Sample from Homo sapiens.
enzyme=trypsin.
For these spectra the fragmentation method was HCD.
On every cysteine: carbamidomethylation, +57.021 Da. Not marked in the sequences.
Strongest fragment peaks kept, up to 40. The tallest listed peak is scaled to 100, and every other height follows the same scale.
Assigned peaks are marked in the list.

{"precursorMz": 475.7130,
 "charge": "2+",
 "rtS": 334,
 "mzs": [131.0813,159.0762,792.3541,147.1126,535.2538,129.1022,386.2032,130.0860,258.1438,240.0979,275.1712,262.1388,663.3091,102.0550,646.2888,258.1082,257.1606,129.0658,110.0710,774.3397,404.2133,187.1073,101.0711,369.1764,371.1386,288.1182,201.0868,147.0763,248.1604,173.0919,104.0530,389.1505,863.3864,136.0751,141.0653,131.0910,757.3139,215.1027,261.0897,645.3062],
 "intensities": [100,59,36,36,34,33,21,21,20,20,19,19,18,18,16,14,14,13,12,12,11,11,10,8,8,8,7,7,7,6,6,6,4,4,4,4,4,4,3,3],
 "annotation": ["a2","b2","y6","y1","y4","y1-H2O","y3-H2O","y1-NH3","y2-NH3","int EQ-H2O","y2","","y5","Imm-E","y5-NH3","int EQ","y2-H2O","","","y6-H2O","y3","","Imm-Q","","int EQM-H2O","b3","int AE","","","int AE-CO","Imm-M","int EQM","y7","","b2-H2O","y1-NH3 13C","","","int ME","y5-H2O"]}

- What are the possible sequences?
  SAEQMEQK - 90%